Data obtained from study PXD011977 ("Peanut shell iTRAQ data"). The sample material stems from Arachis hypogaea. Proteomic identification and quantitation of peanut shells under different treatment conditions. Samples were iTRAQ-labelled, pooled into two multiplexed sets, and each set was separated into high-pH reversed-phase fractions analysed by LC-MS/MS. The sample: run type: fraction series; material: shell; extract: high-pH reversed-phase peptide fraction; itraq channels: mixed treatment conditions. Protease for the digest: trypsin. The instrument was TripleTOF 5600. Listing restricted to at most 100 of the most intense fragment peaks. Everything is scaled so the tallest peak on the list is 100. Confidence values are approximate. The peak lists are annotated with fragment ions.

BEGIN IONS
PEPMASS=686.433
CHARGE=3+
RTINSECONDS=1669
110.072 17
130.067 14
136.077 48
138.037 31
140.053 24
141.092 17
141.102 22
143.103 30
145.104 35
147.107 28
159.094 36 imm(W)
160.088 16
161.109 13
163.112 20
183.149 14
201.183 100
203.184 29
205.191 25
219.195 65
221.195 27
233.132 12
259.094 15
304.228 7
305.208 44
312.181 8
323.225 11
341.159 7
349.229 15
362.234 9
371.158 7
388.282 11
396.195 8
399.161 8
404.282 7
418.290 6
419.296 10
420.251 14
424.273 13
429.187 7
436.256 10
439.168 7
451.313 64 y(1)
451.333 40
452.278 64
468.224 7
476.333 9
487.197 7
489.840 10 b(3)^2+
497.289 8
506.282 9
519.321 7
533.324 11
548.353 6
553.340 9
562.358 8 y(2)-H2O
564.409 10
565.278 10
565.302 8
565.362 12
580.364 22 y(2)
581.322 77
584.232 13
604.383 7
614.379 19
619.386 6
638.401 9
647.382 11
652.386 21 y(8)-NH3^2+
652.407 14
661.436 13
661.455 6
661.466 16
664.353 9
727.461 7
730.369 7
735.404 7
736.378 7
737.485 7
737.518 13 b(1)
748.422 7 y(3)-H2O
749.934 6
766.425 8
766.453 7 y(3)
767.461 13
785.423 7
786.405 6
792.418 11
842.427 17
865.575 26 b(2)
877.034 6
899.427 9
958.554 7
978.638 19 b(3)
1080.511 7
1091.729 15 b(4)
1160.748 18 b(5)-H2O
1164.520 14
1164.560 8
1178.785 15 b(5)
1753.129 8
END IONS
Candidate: [iTRAQ8plex]-K[iTRAQ8plex]QILSIWEK[iTRAQ8plex], secure
Elemental formula: C75[13C]21H161N22[15N]3O23 | Backbone bonds with an ion: 8 of 8 | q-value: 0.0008 | Organism: Arachis hypogaea